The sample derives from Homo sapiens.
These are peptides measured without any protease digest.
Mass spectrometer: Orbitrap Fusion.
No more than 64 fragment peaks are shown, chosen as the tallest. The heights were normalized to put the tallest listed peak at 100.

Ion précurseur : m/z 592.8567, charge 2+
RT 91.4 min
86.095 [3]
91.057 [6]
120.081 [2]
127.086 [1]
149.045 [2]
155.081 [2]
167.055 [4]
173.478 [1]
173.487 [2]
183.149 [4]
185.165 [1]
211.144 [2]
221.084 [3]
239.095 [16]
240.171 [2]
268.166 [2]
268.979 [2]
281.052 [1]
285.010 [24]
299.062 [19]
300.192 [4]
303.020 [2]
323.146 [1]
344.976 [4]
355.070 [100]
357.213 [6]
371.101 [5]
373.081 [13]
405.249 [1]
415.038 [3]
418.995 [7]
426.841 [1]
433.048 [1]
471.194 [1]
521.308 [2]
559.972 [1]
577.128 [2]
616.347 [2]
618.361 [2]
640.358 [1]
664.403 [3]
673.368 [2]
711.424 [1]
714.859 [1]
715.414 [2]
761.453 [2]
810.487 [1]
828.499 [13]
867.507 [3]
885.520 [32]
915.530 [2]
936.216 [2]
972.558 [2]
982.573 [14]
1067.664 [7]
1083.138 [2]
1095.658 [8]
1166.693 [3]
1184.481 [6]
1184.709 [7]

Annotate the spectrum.
86.10 (Imm-L/I), 185.17 (a2), 268.17 (int(LGP)), 300.19 (y3), 357.21 (y4), 405.25 (int(PPPL)), 521.31 (b6), 618.36 (b7), 664.40 (y7), 715.41 (b8), 761.45 (y8), 810.49 (b9-H2O), 828.50 (b9), 867.51 (b10-H2O), 885.52 (b10), 915.53 (y10), 972.56 (y11), 982.57 (b11), 1067.66 (a12), 1095.66 (b12), 1184.71 (p)

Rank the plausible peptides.
1. VLGPGPPPLGPLA	99%

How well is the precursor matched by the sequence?
The mass error is +2.0 ppm, as the calculated m/z is 592.8555.

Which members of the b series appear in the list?
b6, b7, b8, b9, b10, b11 and b12.

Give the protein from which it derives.
Probable palmitoyltransferase ZDHHC24 (ZDHHC24, Q6UX98), residues 38 to 50.